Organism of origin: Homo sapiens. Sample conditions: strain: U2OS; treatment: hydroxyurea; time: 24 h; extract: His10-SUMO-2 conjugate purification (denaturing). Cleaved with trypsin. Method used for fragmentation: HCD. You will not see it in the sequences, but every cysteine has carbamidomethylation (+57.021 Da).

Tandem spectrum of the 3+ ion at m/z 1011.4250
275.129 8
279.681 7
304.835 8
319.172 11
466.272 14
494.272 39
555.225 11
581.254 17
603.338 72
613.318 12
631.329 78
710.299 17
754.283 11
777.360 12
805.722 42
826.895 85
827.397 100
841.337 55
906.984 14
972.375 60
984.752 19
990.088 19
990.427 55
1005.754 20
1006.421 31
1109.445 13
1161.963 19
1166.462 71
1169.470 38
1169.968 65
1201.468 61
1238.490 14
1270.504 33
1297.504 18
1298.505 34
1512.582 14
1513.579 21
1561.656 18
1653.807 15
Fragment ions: 319.17 y3 +GSR, 581.25 y5 +MM, 710.30 y6 +E, 841.34 y7 +M, 972.38 y8 +M, 1109.45 y9 +H, 555.23 y9++, 1166.46 y10 +G, 1297.50 y11 +M, 1512.58 y13 +NT, 1201.47 y22++, 494.27 b5, 631.33 b6 +H, 1169.47 y22-CH4SO++, 613.32 b6-H2O, 603.34 a6, 990.09 precursor-CH4SO+++, 1005.75 precursor-NH3+++, 990.43 precursor-CH4SO+++ isotope, 1169.97 y22-CH4SO++ isotope, 1513.58 y13 isotope
Best hit: AALTHHPAAM[+15.9949]SNGNMNTMGHMMEMMGSR (45%); else AALTHHPAAMSNGNM[+15.9949]NTMGHMMEMMGSR (40%)
Too few site-determining ions to place the modification firmly.
Organism: Homo sapiens